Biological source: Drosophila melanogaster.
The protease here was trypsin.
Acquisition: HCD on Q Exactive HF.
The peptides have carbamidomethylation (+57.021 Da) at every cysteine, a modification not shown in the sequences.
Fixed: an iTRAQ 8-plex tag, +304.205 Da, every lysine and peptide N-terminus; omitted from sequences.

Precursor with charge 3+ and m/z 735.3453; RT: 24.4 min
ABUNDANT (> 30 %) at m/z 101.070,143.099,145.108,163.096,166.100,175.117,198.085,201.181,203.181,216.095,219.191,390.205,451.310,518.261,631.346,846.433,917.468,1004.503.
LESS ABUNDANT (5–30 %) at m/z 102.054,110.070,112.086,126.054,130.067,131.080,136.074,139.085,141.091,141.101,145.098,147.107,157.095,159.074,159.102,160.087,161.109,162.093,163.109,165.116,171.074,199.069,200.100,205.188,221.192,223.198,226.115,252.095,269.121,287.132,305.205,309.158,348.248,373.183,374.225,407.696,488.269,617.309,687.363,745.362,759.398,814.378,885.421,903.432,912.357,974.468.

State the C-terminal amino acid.
Arginine, written R.

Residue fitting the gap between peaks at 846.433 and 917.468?
The observed gap, 71.035, agrees with the residue mass of alanine (A), 71.037.

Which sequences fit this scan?
S[+79.9663]NEQSAAQSASQIQSQR [99%]

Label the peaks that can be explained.
175.117 → y(1)+
101.070 → Q immonium
846.433 → y(7)+
518.261 → y(4)+
1004.503 → y(9)+
390.205 → y(3)+
917.468 → y(8)+
631.346 → y(5)+
617.309 → b(3)-H3PO4+
488.269 → b(2)-H3PO4+
974.468 → b(7)-H3PO4+
745.362 → y(14)++
269.121 → QSA-H2O internal
102.054 → E immonium
903.432 → b(6)-H3PO4+
759.398 → y(6)+
373.183 → y(3)-NH3+
912.357 → b(5)-H2O+
287.132 → QSA internal
112.086 → R-NH3 immonium

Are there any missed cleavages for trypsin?
There are none.

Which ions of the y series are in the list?
y1, y3, y4, y5, y6, y7, y8, y9 and y14.

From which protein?
Accessory gland protein Acp36DE (Acp36DE, Q9V3R1), residues 272 to 288.